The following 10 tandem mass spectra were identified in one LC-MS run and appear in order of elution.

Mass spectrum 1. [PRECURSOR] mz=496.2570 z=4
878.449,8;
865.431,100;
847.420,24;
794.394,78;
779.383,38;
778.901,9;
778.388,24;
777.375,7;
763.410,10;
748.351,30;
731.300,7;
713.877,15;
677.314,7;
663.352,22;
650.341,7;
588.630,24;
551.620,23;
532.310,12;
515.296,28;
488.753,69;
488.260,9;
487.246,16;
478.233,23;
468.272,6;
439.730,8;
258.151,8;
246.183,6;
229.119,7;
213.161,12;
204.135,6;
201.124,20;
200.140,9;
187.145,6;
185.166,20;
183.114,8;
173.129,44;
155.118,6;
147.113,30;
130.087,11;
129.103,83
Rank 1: TVEPESERPQADKPATAR
Confidence: 90%
Cleavages seen: 4 of 17
From protein: Translation initiation factor IF-2 (infB, Q72ER1)
Organism: Nitratidesulfovibrio vulgaris
Order taken from the database: T1-V2, P4-E5, S6-K13, P14-R18
Interpreted peaks:
878.449,8 (?);
865.431,100 (?);
847.420,24 (?);
794.394,78 (?);
779.383,38 (?);
778.901,9 (?);
778.388,24 (?);
777.375,7 (?);
763.410,10 (?);
748.351,30 (?);
731.300,7 (?);
713.877,15 (y13++);
677.314,7 (?);
663.352,22 (?);
650.341,7 (?);
588.630,24 (?);
551.620,23 (y15+++);
532.310,12 (?);
515.296,28 (y5);
488.753,69 (?);
488.260,9 (?);
487.246,16 (?);
478.233,23 (?);
468.272,6 (?);
439.730,8 (?);
258.151,8 (y5++);
246.183,6 (?);
229.119,7 (?);
213.161,12 (?);
204.135,6 (?);
201.124,20 (b2);
200.140,9 (?);
187.145,6 (?);
185.166,20 (?);
183.114,8 (b2-H2O);
173.129,44 (a2);
155.118,6 (?);
147.113,30 (?);
130.087,11 (?);
129.103,83 (?)

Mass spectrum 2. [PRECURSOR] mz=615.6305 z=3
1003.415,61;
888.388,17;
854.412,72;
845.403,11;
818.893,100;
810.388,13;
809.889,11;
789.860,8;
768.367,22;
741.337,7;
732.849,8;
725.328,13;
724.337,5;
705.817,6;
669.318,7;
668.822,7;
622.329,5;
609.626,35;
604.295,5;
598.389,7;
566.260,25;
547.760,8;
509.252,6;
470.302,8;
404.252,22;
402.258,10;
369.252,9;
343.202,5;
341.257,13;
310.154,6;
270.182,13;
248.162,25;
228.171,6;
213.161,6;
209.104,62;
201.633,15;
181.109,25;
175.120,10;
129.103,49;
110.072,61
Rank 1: HATAQLENTSSMGDARR
Confidence: 99%
Cleavages seen: 9 of 16
From protein: Large ribosomal subunit protein uL29 (rpmC, Q72CH2)
Organism: Nitratidesulfovibrio vulgaris
Order taken from the database: N8-D14, A15-R16
Interpreted peaks:
1003.415,61 (?);
888.388,17 (?);
854.412,72 (y16++);
845.403,11 (y16-H2O++);
818.893,100 (y15++);
810.388,13 (y15-NH3++);
809.889,11 (y15-H2O++);
789.860,8 (?);
768.367,22 (y14++);
741.337,7 (?);
732.849,8 (y13++);
725.328,13 (?);
724.337,5 (y13-NH3++);
705.817,6 (?);
669.318,7 (y12++ isotope);
668.822,7 (y12++);
622.329,5 (b6);
609.626,35 (precursor-H2O+++);
604.295,5 (?);
598.389,7 (?);
566.260,25 (?);
547.760,8 (y10++);
509.252,6 (b5);
470.302,8 (?);
404.252,22 (?);
402.258,10 (y3);
369.252,9 (?);
343.202,5 (?);
341.257,13 (?);
310.154,6 (b3);
270.182,13 (?);
248.162,25 (?);
228.171,6 (?);
213.161,6 (?);
209.104,62 (b2);
201.633,15 (y3++);
181.109,25 (a2);
175.120,10 (y1);
129.103,49 (?);
110.072,61 (imm H)
Apparently also in the isolation window: VKDYSNEYGR, 2+, precursor 615.79. Ions: 228.171 (b2); 343.202 (b3); 725.328 (y6); 888.388 (y7); 1003.415 (y8)

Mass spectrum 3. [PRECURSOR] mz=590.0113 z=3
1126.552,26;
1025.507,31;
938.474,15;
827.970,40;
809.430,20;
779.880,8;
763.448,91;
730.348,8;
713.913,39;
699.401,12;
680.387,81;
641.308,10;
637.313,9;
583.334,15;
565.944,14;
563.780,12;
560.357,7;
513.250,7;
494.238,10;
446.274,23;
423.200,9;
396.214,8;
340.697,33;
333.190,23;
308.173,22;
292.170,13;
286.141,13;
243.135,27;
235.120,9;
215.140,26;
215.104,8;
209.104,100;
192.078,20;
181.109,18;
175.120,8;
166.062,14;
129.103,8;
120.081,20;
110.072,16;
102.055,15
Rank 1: IEVGLRPQVTDTVGRK
Confidence: 90%
Cleavages seen: 4 of 15
From protein: Phosphoribosylformylglycinamidine synthase subunit PurL (purL, A0A0H3A5G7)
Organism: Nitratidesulfovibrio vulgaris
Order taken from the database: G4-D11, T12-K16
Interpreted peaks:
1126.552,26 (?);
1025.507,31 (?);
938.474,15 (?);
827.970,40 (y15++);
809.430,20 (?);
779.880,8 (?);
763.448,91 (y14++);
730.348,8 (?);
713.913,39 (y13++);
699.401,12 (?);
680.387,81 (?);
641.308,10 (?);
637.313,9 (?);
583.334,15 (?);
565.944,14 (?);
563.780,12 (?);
560.357,7 (y5);
513.250,7 (?);
494.238,10 (?);
446.274,23 (?);
423.200,9 (?);
396.214,8 (?);
340.697,33 (?);
333.190,23 (?);
308.173,22 (?);
292.170,13 (?);
286.141,13 (internal EVG);
243.135,27 (b2);
235.120,9 (?);
215.140,26 (a2);
215.104,8 (?);
209.104,100 (?);
192.078,20 (?);
181.109,18 (?);
175.120,8 (?);
166.062,14 (?);
129.103,8 (y1-H2O);
120.081,20 (?);
110.072,16 (?);
102.055,15 (imm E)
Apparently also in the isolation window: AHVDAFTSEEPHISAR, 3+, precursor 589.62. Ions: 175.120 (y1); 209.104 (b2); 308.173 (b3); 333.190 (y3); 423.200 (b4); 446.274 (y4); 494.238 (b5); 583.334 (y5); 641.308 (b6); 680.387 (y6); 809.430 (y7); 938.474 (y8); 1025.507 (y9); 1126.552 (y10)

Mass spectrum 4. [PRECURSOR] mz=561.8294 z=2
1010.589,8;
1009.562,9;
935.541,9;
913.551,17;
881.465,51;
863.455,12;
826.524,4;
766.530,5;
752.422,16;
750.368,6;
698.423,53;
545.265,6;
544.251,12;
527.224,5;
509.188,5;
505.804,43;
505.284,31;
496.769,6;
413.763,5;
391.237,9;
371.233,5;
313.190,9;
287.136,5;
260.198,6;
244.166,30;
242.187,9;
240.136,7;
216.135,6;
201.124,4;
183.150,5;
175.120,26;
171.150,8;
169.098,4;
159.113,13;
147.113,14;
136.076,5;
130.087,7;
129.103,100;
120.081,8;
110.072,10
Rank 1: IKEYSEILK
Confidence: 99%
Cleavages seen: 6 of 8
From protein: 7-carboxy-7-deazaguanine synthase (queE, Q6M141)
Organism: Methanococcus maripaludis
Order taken from the database: Y4-E6
Interpreted peaks:
1010.589,8 (?);
1009.562,9 (y8);
935.541,9 (?);
913.551,17 (?);
881.465,51 (y7);
863.455,12 (b7);
826.524,4 (?);
766.530,5 (?);
752.422,16 (y6);
750.368,6 (b6);
698.423,53 (?);
545.265,6 (?);
544.251,12 (?);
527.224,5 (?);
509.188,5 (internal EYSE);
505.804,43 (?);
505.284,31 (y8++);
496.769,6 (y8-NH3++);
413.763,5 (?);
391.237,9 (?);
371.233,5 (b3);
313.190,9 (?);
287.136,5 (?);
260.198,6 (y2);
244.166,30 (?);
242.187,9 (b2);
240.136,7 (?);
216.135,6 (?);
201.124,4 (?);
183.150,5 (?);
175.120,26 (?);
171.150,8 (?);
169.098,4 (?);
159.113,13 (?);
147.113,14 (y1);
136.076,5 (imm Y);
130.087,7 (y1-NH3);
129.103,100 (y1-H2O);
120.081,8 (?);
110.072,10 (?)

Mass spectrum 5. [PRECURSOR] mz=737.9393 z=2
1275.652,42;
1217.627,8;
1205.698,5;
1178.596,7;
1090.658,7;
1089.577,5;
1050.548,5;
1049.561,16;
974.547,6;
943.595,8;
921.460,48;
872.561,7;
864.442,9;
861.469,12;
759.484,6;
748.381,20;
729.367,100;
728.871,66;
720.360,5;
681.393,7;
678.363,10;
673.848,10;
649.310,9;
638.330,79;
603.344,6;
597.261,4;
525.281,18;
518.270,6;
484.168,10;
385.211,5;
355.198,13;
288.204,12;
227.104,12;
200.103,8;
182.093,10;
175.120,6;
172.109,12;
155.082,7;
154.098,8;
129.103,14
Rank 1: LGVDFAIDKLGAKK
Confidence: 90%
Cleavages seen: 6 of 13
From protein: High-affinity branched chain amino acid ABC transporter, periplasmic branched chain amino acid-binding protein (DVU_0547, Q72EN0)
Organism: Nitratidesulfovibrio vulgaris
Order taken from the database: G2-V3, D8-K14
Interpreted peaks:
1275.652,42 (?);
1217.627,8 (?);
1205.698,5 (y11);
1178.596,7 (?);
1090.658,7 (y10);
1089.577,5 (?);
1050.548,5 (?);
1049.561,16 (?);
974.547,6 (?);
943.595,8 (y9);
921.460,48 (?);
872.561,7 (y8);
864.442,9 (?);
861.469,12 (?);
759.484,6 (y7);
748.381,20 (?);
729.367,100 (?);
728.871,66 (?);
720.360,5 (?);
681.393,7 (y13++);
678.363,10 (?);
673.848,10 (?);
649.310,9 (?);
638.330,79 (?);
603.344,6 (y11++);
597.261,4 (?);
525.281,18 (?);
518.270,6 (?);
484.168,10 (?);
385.211,5 (b4);
355.198,13 (?);
288.204,12 (?);
227.104,12 (?);
200.103,8 (?);
182.093,10 (?);
175.120,6 (?);
172.109,12 (?);
155.082,7 (?);
154.098,8 (?);
129.103,14 (y1-H2O)
Apparently also in the isolation window: QAPEKGWNFELR, 2+, precursor 737.88. Ions: 175.120 (y1); 200.103 (b2); 288.204 (y2); 678.363 (y5); 864.442 (y6); 921.460 (y7); 1049.561 (y8); 1178.596 (y9); 1275.652 (y10)

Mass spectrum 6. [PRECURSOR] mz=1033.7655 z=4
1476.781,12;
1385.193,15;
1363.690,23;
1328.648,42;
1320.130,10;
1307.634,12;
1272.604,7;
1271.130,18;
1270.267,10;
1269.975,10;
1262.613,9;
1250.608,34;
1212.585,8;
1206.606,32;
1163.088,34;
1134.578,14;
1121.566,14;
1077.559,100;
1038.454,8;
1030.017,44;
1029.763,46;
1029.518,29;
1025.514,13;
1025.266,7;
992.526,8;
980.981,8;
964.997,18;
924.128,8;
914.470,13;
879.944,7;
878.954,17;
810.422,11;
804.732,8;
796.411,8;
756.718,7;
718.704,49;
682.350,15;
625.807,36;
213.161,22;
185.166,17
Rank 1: LVITADHGNAEELLDESGNPQTAHSMNRVPFTVVEQGR
Confidence: 90%
Cleavages seen: 15 of 37
From protein: 2,3-bisphosphoglycerate-independent phosphoglycerate mutase (gpmI, Q72BL6)
Organism: Nitratidesulfovibrio vulgaris
Order taken from the database: L1-V2, I3-A10, P20-Q21, S25-R38
Interpreted peaks:
1476.781,12 (b14);
1385.193,15 (y25++);
1363.690,23 (b13);
1328.648,42 (y24++);
1320.130,10 (y24-NH3++);
1307.634,12 (?);
1272.604,7 (?);
1271.130,18 (y23++);
1270.267,10 (?);
1269.975,10 (?);
1262.613,9 (y23-NH3++);
1250.608,34 (b12);
1212.585,8 (?);
1206.606,32 (y22++);
1163.088,34 (y21++);
1134.578,14 (y20++);
1121.566,14 (b11);
1077.559,100 (y19++);
1038.454,8 (?);
1030.017,44 (precursor-NH3++++ 2nd isotope);
1029.763,46 (precursor-NH3++++ isotope);
1029.518,29 (precursor-NH3++++);
1025.514,13 (?);
1025.266,7 (?);
992.526,8 (b10);
980.981,8 (b19-H2O++);
964.997,18 (y17++);
924.128,8 (?);
914.470,13 (y16++);
879.944,7 (?);
878.954,17 (y15++);
810.422,11 (y14++);
804.732,8 (y22+++);
796.411,8 (b15++);
756.718,7 (y20+++);
718.704,49 (y19+++);
682.350,15 (b13++);
625.807,36 (b12++);
213.161,22 (b2);
185.166,17 (a2)

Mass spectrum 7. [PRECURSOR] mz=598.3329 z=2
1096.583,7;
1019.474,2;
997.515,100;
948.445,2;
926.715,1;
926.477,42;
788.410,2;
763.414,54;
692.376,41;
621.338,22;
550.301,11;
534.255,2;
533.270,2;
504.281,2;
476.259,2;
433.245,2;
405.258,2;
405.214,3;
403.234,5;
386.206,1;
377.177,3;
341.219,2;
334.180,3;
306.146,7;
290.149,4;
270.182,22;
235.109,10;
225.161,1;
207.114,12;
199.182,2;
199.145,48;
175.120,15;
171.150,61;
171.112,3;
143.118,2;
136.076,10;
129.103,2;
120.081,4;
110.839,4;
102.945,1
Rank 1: VVAYAAAFLDR
Confidence: 99%
Cleavages seen: 10 of 10
From protein: Malate synthase G (glcB, Q72E78)
Organism: Nitratidesulfovibrio vulgaris
Order taken from the database: none
Interpreted peaks:
1096.583,7 (y10);
1019.474,2 (?);
997.515,100 (y9);
948.445,2 (?);
926.715,1 (?);
926.477,42 (y8);
788.410,2 (?);
763.414,54 (y7);
692.376,41 (y6);
621.338,22 (y5);
550.301,11 (y4);
534.255,2 (?);
533.270,2 (y4-NH3);
504.281,2 (b5);
476.259,2 (?);
433.245,2 (b4);
405.258,2 (?);
405.214,3 (internal VAYA);
403.234,5 (y3);
386.206,1 (y3-NH3);
377.177,3 (?);
341.219,2 (?);
334.180,3 (internal VAY);
306.146,7 (internal AYA);
290.149,4 (y2);
270.182,22 (b3);
235.109,10 (internal AY);
225.161,1 (?);
207.114,12 (internal AY-CO);
199.182,2 (?);
199.145,48 (b2);
175.120,15 (y1);
171.150,61 (a2);
171.112,3 (internal VA);
143.118,2 (internal VA-CO);
136.076,10 (imm Y);
129.103,2 (?);
120.081,4 (imm F);
110.839,4 (?);
102.945,1 (?)

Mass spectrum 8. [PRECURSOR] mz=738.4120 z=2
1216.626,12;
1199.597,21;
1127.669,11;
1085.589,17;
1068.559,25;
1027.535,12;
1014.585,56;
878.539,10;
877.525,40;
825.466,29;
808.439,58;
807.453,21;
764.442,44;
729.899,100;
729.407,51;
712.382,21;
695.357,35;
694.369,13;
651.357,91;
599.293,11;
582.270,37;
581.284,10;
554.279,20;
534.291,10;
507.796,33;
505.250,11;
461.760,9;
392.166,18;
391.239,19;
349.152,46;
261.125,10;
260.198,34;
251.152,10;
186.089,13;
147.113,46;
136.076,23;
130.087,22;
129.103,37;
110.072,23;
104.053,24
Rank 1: QGYIHLLPYMLK
Confidence: 99%
Cleavages seen: 10 of 11
From protein: Pyruvate carboxylase (DVU_1834, Q72B06)
Organism: Nitratidesulfovibrio vulgaris
Order taken from the database: Q1-G2
Interpreted peaks:
1216.626,12 (b10);
1199.597,21 (b10-NH3);
1127.669,11 (y9);
1085.589,17 (b9);
1068.559,25 (b9-NH3);
1027.535,12 (?);
1014.585,56 (y8);
878.539,10 (?);
877.525,40 (y7);
825.466,29 (b7);
808.439,58 (b7-NH3);
807.453,21 (b7-H2O);
764.442,44 (y6);
729.899,100 (precursor-NH3++);
729.407,51 (precursor-H2O++);
712.382,21 (b6);
695.357,35 (b6-NH3);
694.369,13 (b6-H2O);
651.357,91 (y5);
599.293,11 (b5);
582.270,37 (b5-NH3);
581.284,10 (b5-H2O);
554.279,20 (?);
534.291,10 (b9-H2O++);
507.796,33 (y8++);
505.250,11 (internal LPYM);
461.760,9 (b8++);
392.166,18 (internal PYM);
391.239,19 (y3);
349.152,46 (b3);
261.125,10 (internal PY);
260.198,34 (y2);
251.152,10 (internal IH);
186.089,13 (b2);
147.113,46 (y1);
136.076,23 (imm Y);
130.087,22 (y1-NH3);
129.103,37 (y1-H2O);
110.072,23 (imm H);
104.053,24 (imm M)

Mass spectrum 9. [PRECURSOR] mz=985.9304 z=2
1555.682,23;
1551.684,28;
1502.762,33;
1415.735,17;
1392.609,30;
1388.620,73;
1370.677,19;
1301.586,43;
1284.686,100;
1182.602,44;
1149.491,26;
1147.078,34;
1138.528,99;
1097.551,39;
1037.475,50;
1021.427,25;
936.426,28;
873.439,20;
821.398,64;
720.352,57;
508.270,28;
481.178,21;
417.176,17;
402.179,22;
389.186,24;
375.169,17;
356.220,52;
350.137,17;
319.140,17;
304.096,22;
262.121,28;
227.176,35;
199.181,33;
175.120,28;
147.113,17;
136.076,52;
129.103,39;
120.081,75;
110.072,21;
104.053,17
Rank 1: FNGTYSYTTDTPDFWR
Confidence: 90%
Cleavages seen: 12 of 15
From protein: Hydroxymethylglutaryl-CoA synthase (MMP1211, Q6LXY3)
Organism: Methanococcus maripaludis
Order taken from the database: F1-N2, P12-D13, F14-W15
Interpreted peaks:
1555.682,23 (?);
1551.684,28 (y12);
1502.762,33 (?);
1415.735,17 (?);
1392.609,30 (?);
1388.620,73 (y11);
1370.677,19 (?);
1301.586,43 (y10);
1284.686,100 (?);
1182.602,44 (?);
1149.491,26 (?);
1147.078,34 (?);
1138.528,99 (y9);
1097.551,39 (?);
1037.475,50 (y8);
1021.427,25 (?);
936.426,28 (y7);
873.439,20 (?);
821.398,64 (y6);
720.352,57 (y5);
508.270,28 (y3);
481.178,21 (?);
417.176,17 (?);
402.179,22 (b4-H2O);
389.186,24 (?);
375.169,17 (?);
356.220,52 (?);
350.137,17 (?);
319.140,17 (b3);
304.096,22 (?);
262.121,28 (b2);
227.176,35 (?);
199.181,33 (?);
175.120,28 (y1);
147.113,17 (?);
136.076,52 (imm Y);
129.103,39 (?);
120.081,75 (imm F);
110.072,21 (?);
104.053,17 (?)
Apparently also in the isolation window: IIEISMPDEDGRLEILK, 2+, precursor 986.03. Ions: 147.113 (y1); 227.176 (b2); 356.220 (b3); 1284.686 (y11); 1415.735 (y12); 1502.762 (y13)

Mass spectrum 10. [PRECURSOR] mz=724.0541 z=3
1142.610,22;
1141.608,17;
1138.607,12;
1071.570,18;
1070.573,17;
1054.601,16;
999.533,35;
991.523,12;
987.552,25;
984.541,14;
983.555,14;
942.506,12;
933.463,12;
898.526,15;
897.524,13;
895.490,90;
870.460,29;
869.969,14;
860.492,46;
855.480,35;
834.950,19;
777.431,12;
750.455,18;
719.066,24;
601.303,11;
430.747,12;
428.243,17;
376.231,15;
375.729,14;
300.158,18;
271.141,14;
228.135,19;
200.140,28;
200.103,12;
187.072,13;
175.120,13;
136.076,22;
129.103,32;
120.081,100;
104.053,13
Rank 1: NIVSGELYGVFMPFEGVAIK
Confidence: 90%
Cleavages seen: 5 of 19
From protein: DNA-binding protein, putative (DVU_0682, Q72E96)
Organism: Nitratidesulfovibrio vulgaris
Order taken from the database: N1-I2, V3-G9, P13-K20
Interpreted peaks:
1142.610,22 (?);
1141.608,17 (?);
1138.607,12 (y10);
1071.570,18 (?);
1070.573,17 (?);
1054.601,16 (?);
999.533,35 (?);
991.523,12 (y9);
987.552,25 (?);
984.541,14 (?);
983.555,14 (?);
942.506,12 (?);
933.463,12 (b9);
898.526,15 (?);
897.524,13 (?);
895.490,90 (?);
870.460,29 (?);
869.969,14 (?);
860.492,46 (y8);
855.480,35 (?);
834.950,19 (?);
777.431,12 (?);
750.455,18 (?);
719.066,24 (?);
601.303,11 (internal PFEGVA);
430.747,12 (y8++);
428.243,17 (?);
376.231,15 (?);
375.729,14 (?);
300.158,18 (internal GEL);
271.141,14 (?);
228.135,19 (b2);
200.140,28 (a2);
200.103,12 (?);
187.072,13 (?);
175.120,13 (?);
136.076,22 (imm Y);
129.103,32 (y1-H2O);
120.081,100 (imm F);
104.053,13 (imm M)

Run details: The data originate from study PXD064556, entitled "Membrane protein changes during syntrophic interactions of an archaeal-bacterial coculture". Species in the dataset: Nitratidesulfovibrio vulgaris str. Hildenborough and Methanococcus maripaludis S2. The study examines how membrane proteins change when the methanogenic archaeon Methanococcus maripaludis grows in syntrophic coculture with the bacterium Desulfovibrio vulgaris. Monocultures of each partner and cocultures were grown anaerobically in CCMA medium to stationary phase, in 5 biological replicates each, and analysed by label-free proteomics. Experimental condition: material: whole cells; medium: CCMA medium, anaerobic, 37 °C; time: stationary phase. Digestion: trypsin. Data were collected with HCD fragmentation on Orbitrap Exploris 480.